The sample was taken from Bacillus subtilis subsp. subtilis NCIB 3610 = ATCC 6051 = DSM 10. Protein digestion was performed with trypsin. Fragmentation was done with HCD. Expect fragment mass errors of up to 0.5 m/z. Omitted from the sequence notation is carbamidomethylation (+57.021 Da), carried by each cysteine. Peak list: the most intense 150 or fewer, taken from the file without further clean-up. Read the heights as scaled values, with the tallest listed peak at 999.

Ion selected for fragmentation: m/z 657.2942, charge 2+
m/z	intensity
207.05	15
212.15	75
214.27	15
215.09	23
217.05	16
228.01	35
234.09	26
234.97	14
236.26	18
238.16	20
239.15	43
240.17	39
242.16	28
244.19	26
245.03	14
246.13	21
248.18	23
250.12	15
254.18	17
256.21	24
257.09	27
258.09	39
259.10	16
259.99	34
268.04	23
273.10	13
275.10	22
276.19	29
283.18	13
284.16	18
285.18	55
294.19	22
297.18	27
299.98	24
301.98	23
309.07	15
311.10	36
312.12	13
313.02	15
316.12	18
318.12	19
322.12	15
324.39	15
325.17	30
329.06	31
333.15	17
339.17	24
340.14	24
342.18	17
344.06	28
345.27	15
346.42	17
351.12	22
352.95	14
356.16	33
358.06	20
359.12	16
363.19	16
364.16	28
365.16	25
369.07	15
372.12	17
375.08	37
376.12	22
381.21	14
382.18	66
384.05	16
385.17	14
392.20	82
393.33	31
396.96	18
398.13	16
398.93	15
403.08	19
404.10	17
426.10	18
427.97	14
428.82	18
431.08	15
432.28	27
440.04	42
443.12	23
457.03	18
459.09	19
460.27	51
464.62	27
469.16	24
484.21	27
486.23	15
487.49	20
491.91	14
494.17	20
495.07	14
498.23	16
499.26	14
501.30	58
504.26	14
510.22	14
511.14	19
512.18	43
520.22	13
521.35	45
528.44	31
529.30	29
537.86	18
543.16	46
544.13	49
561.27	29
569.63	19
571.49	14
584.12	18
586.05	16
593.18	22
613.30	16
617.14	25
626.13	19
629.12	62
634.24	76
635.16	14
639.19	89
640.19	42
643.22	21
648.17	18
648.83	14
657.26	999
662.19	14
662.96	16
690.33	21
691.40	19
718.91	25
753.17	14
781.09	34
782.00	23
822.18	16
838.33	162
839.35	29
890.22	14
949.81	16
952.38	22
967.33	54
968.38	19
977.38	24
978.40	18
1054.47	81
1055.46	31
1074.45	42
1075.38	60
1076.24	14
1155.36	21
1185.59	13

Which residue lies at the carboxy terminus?
R = arginine.

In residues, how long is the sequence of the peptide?
Residues: 12.

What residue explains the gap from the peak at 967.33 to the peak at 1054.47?
A residue mass of 87.03, that of serine (S), matches the observed gap of 87.14.

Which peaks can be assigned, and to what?
838.33 -> y7, 392.20 -> y3, 1054.47 -> y9, 634.24 -> y5, 967.33 -> y8, 375.08 -> y3-NH3, 393.33 -> y3 isotope, 1055.46 -> y9 isotope, 839.35 -> y7 isotope, 968.38 -> y8 isotope, 318.12 -> y2-NH3, 635.16 -> y5 isotope

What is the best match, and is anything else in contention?
TGTSEGFLEGCR (confident, 99%)